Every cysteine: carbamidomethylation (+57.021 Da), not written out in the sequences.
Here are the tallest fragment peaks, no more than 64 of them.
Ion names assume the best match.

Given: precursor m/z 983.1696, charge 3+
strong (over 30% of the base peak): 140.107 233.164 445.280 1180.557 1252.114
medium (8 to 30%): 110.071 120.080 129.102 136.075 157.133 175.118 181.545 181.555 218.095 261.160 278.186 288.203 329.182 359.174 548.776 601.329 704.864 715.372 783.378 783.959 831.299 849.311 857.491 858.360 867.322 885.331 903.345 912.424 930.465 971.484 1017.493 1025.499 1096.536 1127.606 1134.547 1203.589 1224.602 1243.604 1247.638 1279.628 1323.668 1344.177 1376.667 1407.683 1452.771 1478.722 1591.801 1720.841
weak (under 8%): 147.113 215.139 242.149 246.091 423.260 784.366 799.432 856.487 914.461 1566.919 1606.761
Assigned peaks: 175.118: y1 | 288.203: y2 | 601.329: y5 | 715.372: y6 | 930.465: y8 | 1017.493: y9 | 1180.557: y10 | 1279.628: y11 | 1407.683: y12 | 1478.722: y13 | 1591.801: y14 | 1720.841: y15 | 1203.589: y21++ | 1252.114: y22++ | 1344.177: y23++ | 261.160: b2 | 445.280: b3 | 856.487: b7 | 1243.604: y22-NH3++ | 233.164: a2 | 110.071: immonium H | 120.080: immonium F | 136.075: immonium Y
Peptide: FIK[Propionyl]PLSNAYHELAQVYSTNNPSELR, probability 90%
Calculated mass: 2946.4876 Da
Precursor mass error: -0.2 ppm
Matched intensity: 49%
Source protein: COP9 signalosome complex subunit 3 (COPS3, Q9UNS2)

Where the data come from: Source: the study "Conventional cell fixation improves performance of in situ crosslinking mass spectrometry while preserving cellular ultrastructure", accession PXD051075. The study covers Escherichia coli and Homo sapiens. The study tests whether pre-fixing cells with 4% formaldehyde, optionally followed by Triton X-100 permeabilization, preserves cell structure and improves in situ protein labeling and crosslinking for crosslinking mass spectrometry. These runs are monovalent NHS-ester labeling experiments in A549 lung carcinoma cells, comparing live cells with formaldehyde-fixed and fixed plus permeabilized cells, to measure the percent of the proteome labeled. Sample conditions: strain: A549; material: cells; treatment: 4% formaldehyde fixation; dose: 1 mM labeling reagent; time: 30 min labeling; medium: Ham's F-12K with 10% FBS. The proteins had been digested by trypsin. Spectra were acquired by HCD fragmentation; the instrument was Orbitrap Eclipse.